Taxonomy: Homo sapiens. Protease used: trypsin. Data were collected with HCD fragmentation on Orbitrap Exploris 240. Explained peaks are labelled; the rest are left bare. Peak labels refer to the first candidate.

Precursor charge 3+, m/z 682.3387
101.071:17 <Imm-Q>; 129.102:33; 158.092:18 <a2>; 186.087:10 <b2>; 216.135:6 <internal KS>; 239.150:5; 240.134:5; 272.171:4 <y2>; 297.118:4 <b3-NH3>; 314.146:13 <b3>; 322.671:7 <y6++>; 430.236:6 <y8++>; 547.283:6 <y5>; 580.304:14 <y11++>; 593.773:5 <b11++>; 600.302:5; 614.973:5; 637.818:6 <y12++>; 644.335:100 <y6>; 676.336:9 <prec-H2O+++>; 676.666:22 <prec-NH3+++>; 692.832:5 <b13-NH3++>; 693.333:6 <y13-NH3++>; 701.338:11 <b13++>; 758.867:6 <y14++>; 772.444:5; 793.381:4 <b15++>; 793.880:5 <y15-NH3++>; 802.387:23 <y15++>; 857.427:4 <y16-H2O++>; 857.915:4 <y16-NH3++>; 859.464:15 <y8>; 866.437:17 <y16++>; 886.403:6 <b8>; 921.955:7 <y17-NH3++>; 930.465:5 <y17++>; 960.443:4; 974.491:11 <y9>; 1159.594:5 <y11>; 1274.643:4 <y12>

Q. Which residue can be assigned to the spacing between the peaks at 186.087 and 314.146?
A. Between the peaks lies a gap of 128.059, matching glutamine (Q), for which the residue mass is 128.059.

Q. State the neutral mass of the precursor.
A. 2043.994 Da, from (m/z − 1.00728) × 3.

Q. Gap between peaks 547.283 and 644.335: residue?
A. With a residue mass of 97.053, proline (P) matches the gap of 97.052.

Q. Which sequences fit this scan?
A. {"NAQKSNQN[Deamidated]GKDSKPSSTPR": "very strong, 99%"}

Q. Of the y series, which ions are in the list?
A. y2, y5, y6, y8, y9, y11, y12, y14, y15, y16 and y17.

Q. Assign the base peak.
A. m/z 644.335 is y6: the last 6 residues (PSSTPR), charge 1+.